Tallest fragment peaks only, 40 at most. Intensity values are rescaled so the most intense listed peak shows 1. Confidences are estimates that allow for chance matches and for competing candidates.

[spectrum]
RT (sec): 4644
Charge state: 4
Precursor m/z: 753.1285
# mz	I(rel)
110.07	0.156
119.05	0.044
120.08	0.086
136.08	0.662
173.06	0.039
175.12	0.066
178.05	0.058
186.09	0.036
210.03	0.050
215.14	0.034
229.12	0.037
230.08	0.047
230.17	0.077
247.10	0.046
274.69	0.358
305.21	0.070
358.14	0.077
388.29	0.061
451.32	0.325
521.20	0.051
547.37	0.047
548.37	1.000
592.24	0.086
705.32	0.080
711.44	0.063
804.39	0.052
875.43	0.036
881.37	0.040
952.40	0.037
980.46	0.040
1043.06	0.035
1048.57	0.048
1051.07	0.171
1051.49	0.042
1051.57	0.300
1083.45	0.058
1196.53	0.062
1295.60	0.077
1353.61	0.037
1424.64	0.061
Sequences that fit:
#1 DGGQYALVAAC[+57.0215]AAGGQGHAMIVEAYPK[+304.2071] (confidence 90%)
Mods: carbamidomethylation on C11 and a TMTpro tag on K27 | Molecular formula: C125[13C]7H206N34[15N]2O40S2 | Calculated monoisotopic mass: 3008.4809 Da | Precursor mass error: +1.3 ppm | Intensity explained: 67% | Bond coverage: 11 of 26 | Protein's organism: Mus musculus
Identified fragments:
451.32: y1+ +K[+304.2071]
548.37: y2+ +P
274.69: y2++
711.44: y3+ +Y
173.06: b2+ +DG
230.08: b3+ +G
358.14: b4+ +Q
521.20: b5+ +Y
592.24: b6+ +A
705.32: b7+ +L
804.39: b8+ +V
875.43: b9+ +A
186.09: internal-GQ
229.12: internal-VE
110.07: imm. H
136.08: imm. Y
305.21: whole tag

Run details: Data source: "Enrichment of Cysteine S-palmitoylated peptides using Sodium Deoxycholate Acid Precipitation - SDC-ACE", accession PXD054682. Species in the dataset: Acyrthosiphon pisum and Mus musculus. Sample conditions: material: tissue membrane protein fraction (pooled TMT mix of six tissues); tmt channels: kidney, heart, brain, liver, brown adipose tissue, white adipose tissue (2 replicates each), tissue mixture; extract: SDC-ACE enriched de-palmitoylated peptides; method: TMTpro labelling, high pH RP fractionation, Orbitrap Exploris 480, HCD; fraction: high pH fraction 04. Cleaved with trypsin. For these spectra the fragmentation method was HCD.